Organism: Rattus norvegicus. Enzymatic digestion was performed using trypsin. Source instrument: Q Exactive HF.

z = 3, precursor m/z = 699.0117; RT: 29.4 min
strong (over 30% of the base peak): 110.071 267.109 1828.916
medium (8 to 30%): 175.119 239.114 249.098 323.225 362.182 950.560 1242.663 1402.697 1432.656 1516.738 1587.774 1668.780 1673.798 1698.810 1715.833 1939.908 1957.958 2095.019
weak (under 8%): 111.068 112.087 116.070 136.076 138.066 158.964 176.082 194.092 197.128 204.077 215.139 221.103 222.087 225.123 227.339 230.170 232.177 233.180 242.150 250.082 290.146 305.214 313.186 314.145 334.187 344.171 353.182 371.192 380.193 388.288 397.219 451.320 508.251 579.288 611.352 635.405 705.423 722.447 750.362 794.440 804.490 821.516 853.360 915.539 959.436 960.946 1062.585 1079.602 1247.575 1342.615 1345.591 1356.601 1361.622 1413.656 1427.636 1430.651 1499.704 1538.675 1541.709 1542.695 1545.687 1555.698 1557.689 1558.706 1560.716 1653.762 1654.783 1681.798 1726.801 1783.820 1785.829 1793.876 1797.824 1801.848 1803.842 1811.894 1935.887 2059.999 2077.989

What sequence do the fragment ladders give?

The precursor at m/z 699.0117, charge 3+, has a neutral mass of 2094.013 Da.

Beginning at water plus a proton (19.018), read the y ions from the C-terminus:
y1 175.119: +156.101 = R
y2 290.146: +115.027 = D
y3 722.447: +432.301 = K(+304.21)
y4 821.516: +99.069 = V
y5 950.560: +129.044 = E
y6 1079.602: +129.042 = E
y7 1242.663: +163.061 = Y
y8 1402.697: +160.034 = C(+57.02)
y9 1516.738: +114.041 = N
y10 1587.774: +71.036 = A
y11 1715.833: +128.059 = Q
y12 1828.916: +113.083 = L/I
y13 1957.958: +129.042 = E
Spacing between the final y ion and MH+: 137.06 = H

b series read N-terminus first; origin at a proton (1.007):
b2 267.109: +266.102 = possibly E + H
b3 380.193: +113.084 = L/I
b4 508.251: +128.058 = Q
b5 579.288: +71.037 = A
b7 853.360: +274.072 = possibly C(+57.02) + N

This spectrum was matched to HELQANC[Carbamidomethyl]YEEVK[TMTpro]DR, which has a computed mass of 2094.012 Da. The masses do not tell L from I, so that choice is not read from the ladders.

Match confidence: 0.99
Labelled peaks: immonium H 110.071; immonium R-NH3 112.087; immonium Y 136.076; y1 175.119; a2 239.114; int(LQ) 242.150; b2-H2O 249.098; b2 267.109; y2 290.146; whole tag 305.214; int(LQA) 313.186; int(QAN) 314.145; int(ELQ-H2O) 353.182; b3-H2O 362.182; int(ELQ) 371.192; b3 380.193; b4 508.251; b5 579.288; y3-NH3 705.423; y3 722.447; y9-NH3²⁺ 750.362; y4-NH3 804.490; y4 821.516; b7 853.360; y5 950.560; y6 1079.602; y7 1242.663; y8 1402.697; y9-NH3 1499.704; y9 1516.738; y10 1587.774; y11-NH3 1698.810; y11 1715.833; y12-NH3 1811.894; y12 1828.916; y13 1957.958; parent 2095.019